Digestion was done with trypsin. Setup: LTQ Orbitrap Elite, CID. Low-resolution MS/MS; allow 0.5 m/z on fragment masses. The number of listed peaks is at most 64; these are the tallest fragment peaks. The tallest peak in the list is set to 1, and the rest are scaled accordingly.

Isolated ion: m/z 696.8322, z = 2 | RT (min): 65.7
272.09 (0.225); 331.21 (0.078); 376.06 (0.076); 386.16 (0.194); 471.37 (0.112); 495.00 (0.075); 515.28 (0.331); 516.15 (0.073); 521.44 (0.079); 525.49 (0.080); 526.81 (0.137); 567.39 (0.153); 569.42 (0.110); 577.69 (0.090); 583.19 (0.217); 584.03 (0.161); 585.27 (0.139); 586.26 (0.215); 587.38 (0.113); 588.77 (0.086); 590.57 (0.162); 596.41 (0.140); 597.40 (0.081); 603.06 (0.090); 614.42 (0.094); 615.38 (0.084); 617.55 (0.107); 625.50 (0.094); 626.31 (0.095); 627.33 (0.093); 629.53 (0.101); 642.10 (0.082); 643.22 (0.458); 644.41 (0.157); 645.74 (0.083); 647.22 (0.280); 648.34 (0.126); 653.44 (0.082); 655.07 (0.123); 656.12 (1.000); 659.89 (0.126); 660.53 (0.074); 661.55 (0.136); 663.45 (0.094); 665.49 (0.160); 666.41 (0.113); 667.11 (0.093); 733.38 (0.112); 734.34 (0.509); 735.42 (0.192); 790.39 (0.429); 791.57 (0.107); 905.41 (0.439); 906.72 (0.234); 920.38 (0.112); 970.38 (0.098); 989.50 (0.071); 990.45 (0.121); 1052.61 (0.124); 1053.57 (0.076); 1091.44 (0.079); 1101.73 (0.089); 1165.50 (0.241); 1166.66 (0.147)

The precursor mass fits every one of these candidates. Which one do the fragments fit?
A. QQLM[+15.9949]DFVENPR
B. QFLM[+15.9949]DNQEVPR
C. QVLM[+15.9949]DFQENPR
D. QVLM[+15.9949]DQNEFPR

C fits best. The number of matched b and y ions is 4 for A, 1 for B, 11 for C and 9 for D.

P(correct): 0.99
Explained peaks: 272.09 -> y2, 386.16 -> y3, 515.28 -> y4, 643.22 -> y5, 790.39 -> y6, 905.41 -> y7, 526.81 -> y8^2, 1165.50 -> y9, 626.31 -> y5-NH3, 586.26 -> b5-NH3, 733.38 -> b6-NH3, 989.50 -> b8-H2O, 990.45 -> b8-NH3, 516.15 -> y4 M+1, 644.41 -> y5 M+1, 791.57 -> y6 M+1, 1166.66 -> y9 M+1